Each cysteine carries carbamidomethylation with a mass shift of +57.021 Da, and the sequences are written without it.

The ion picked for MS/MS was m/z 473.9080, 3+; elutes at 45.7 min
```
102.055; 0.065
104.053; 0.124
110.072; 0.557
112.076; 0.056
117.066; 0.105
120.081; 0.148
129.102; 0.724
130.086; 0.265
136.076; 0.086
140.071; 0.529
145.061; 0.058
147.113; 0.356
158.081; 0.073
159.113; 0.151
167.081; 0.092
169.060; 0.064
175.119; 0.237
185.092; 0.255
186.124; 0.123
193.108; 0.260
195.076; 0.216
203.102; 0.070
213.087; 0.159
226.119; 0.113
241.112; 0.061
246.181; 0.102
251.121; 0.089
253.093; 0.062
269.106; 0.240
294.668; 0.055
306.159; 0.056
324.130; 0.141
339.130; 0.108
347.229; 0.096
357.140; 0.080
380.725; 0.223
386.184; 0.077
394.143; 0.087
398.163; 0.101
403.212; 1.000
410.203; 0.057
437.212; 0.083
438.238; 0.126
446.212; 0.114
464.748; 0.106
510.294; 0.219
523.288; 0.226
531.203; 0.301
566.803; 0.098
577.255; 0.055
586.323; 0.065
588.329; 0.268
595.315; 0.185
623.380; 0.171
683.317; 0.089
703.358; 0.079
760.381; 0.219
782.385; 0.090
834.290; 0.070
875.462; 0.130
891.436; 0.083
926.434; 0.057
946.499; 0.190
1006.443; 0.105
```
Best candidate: ETGSVADHIYTVK (confidence 99%)
Chemical formula: C62H98N16O22
Mass error: -1.4 ppm
Matched intensity: 42%
Bond coverage: 11 of 12
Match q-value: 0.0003
Source protein: M18 family aminopeptidase (PBR_1779, D8DW69)
Protein positions: 408-420
Taxon: Segatella baroniae
Observed mass: 1418.702 Da
Stretches of unproven order: E1-T2
Fragment matches: 129.10 [y1-H2O], 110.07 [imm H], 147.11 [y1], 130.09 [y1-NH3], 523.29 [y9 2+], 380.73 [y6 2+], 510.29 [y4], 946.50 [y8], 595.32 [y11 2+], 623.38 [y5], 213.09 [b2-H2O], 324.13 [int(ADH)], 875.46 [y7], 438.24 [y7 2+], 464.75 [y8-H2O 2+], 246.18 [y2], 566.80 [y10 2+], 347.23 [y3], 136.08 [imm Y], 437.21 [int(ADHI)], 357.14 [b4-H2O], 203.10 [a2], 102.06 [a1]
Probable co-eluting peptide: HMFDMGDGKPMR, 3+, precursor 474.54. Ions: 175.12 [y1], 269.11 [b2], 306.16 [y2], 403.21 [y3], 531.20 [b4], 588.33 [y5], 703.36 [y6], 760.38 [y7], 834.29 [b7], 1006.44 [y9]

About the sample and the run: The sample was obtained from Segatella baroniae B14. Sample details: strain: B14; material: cells; medium: M2-B. Digestion of the proteins employed trypsin. How were the spectra acquired? On Q Exactive HF, using HCD.